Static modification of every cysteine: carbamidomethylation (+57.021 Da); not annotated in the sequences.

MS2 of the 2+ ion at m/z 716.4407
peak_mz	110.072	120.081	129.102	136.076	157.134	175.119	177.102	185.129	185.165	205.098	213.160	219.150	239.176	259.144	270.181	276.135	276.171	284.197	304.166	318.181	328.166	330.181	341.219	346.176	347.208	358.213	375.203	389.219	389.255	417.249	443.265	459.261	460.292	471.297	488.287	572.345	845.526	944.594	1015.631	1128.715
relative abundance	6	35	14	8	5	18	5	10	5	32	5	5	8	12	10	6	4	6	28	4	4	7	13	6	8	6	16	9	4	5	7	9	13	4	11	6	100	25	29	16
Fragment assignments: 120.081 is Imm-F; 157.134 is int(LA-CO); 175.119 is y1; 177.102 is a2; 185.129 is int(LA); 185.165 is int(VL-CO); 205.098 is b2; 213.160 is int(VL); 270.181 is int(GVL); 276.171 is a3; 284.197 is int(VLA); 304.166 is b3; 328.166 is int(PTF-H2O); 341.219 is int(GVLA); 346.176 is int(PTF); 389.255 is a4; 417.249 is b4; 459.261 is int(PTFL); 460.292 is a5; 488.287 is b5; 572.345 is int(PTFLL); 845.526 is y7; 944.594 is y8; 1015.631 is y9; 1128.715 is y10
Shortlist: {"FGVLAVPTFLLVR": "almost certain"}
PTMs: none | Precursor error: +1.3 ppm | Intensity explained: 77% | Order taken from the database: F1-G2, P7-V12

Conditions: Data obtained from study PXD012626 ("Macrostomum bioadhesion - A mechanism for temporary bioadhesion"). The analysed material came from Macrostomum lignano. Conditions of this sample: strain: DV1. Proteins were cut into peptides with trypsin. Mass spectrometer Q Exactive, fragmentation HCD.